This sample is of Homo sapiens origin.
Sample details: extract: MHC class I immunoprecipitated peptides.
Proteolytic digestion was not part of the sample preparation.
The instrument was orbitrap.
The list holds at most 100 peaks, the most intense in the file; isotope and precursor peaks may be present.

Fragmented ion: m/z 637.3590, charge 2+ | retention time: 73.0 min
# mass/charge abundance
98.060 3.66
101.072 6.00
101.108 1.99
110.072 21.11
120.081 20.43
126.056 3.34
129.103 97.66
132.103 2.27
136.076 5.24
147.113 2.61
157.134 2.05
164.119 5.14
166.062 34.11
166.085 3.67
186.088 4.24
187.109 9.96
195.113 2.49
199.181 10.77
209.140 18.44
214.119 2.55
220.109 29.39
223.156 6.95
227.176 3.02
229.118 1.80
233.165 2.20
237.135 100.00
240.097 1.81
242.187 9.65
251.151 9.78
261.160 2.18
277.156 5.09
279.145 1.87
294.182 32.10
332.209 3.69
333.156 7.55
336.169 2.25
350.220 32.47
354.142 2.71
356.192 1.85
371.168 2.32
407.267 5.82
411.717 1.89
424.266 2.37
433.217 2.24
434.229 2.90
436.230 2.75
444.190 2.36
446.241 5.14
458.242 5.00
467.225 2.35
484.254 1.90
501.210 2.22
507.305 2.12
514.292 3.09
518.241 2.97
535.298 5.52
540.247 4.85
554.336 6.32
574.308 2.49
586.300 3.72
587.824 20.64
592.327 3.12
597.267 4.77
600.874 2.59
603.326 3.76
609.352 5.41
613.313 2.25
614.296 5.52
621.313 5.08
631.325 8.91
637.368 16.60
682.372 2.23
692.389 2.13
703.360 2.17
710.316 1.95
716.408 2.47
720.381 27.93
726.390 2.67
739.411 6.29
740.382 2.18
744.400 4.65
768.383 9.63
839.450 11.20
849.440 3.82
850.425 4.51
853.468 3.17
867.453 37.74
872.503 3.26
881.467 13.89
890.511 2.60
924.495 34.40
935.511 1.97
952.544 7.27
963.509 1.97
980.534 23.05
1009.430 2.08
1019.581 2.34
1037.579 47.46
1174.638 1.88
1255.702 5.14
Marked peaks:
166.085,y1
294.182,y2
407.267,y3
554.336,y4
739.411,y6
924.495,y8
1037.579,y9
1174.638,y10
587.824,y10++
237.135,b2
350.220,b3
535.298,b5
592.327,b6
720.381,b7
867.453,b8
434.229,b8++
980.534,b9
277.156,y2-NH3
332.209,b3-H2O
574.308,b6-H2O
703.360,b7-NH3
849.440,b8-H2O
850.425,b8-NH3
963.509,b9-NH3
209.140,a2
507.305,a5
692.389,a7
839.450,a8
952.544,a9
186.088,internal-GQ
223.156,internal-HL-CO
233.165,internal-FL-CO
242.187,internal-LK
251.151,internal-HL
261.160,internal-FL
333.156,internal-GQF
356.192,internal-LGQG
371.168,internal-GQGQ
436.230,internal-HLGQ
446.241,internal-GQFL
101.072,imm(Q)
101.108,imm(K)
110.072,imm(H)
120.081,imm(F)
Putative peptide: VHLGQGQFLKF
Match confidence: secure, 99%
Theoretical neutral mass: 1272.6979 Da; Precursor mass error: +4.4 ppm; Matched intensity: 60%; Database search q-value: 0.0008; Protein: Nestin (NES, P48681); Protein positions: 1596-1606; Species: Homo sapiens; Observed mass: 1272.703 Da